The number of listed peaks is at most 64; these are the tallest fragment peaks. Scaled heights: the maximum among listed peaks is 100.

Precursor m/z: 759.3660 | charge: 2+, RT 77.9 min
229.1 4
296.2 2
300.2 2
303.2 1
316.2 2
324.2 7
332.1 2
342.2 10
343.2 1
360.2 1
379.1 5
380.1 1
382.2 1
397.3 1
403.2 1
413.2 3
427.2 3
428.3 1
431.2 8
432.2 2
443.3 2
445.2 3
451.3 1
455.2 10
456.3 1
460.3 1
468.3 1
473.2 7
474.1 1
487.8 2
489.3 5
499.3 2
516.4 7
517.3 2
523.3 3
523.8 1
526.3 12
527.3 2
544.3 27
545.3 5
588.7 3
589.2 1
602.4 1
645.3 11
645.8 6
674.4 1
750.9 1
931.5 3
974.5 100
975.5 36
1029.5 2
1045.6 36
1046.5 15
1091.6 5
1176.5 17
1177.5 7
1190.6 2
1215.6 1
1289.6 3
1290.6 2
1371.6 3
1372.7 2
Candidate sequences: {"EVIMAPDC(+57.02)IGEGVK": "99%"}
Calculated monoisotopic mass: 1516.7266 Da
Mass error: -6.0 ppm
Explained intensity: 83%
Bonds covered: 8 of 13
Protein's organism: Prymnesium parvum
Peak annotations:
- 303.2: y3+
- 489.3: y5+
- 602.4: y6+
- 974.5: y9+
- 487.8: y9++
- 1045.6: y10+
- 523.3: y10++
- 1176.5: y11+
- 588.7: y11++
- 1289.6: y12+
- 645.3: y12++
- 342.2: b3+
- 473.2: b4+
- 544.3: b5+
- 1029.5: b9+
- 1215.6: b11+
- 1371.6: b13+
- 324.2: b3-H2O+
- 455.2: b4-H2O+
- 526.3: b5-H2O+
- 445.2: a4+
- 516.4: a5+
- 456.3: b4-H2O+ M+1
- 474.1: b4+ M+1
- 545.3: b5+ M+1
- 975.5: y9+ M+1
- 1046.5: y10+ M+1
- 1177.5: y11+ M+1
- 1290.6: y12+ M+1
- 1372.7: b13+ M+1

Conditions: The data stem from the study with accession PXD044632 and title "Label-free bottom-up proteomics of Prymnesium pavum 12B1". The sample originates from Prymnesium parvum. Sample conditions: strain: 12B1; material: lyophilized cell pellet; extract: tryptic peptides (urea/SDS lysate). The digest was prepared with trypsin. Mass spectrometer Orbitrap Fusion, fragmentation CID. Fragments were measured at unit resolution, so match them within 0.5 m/z.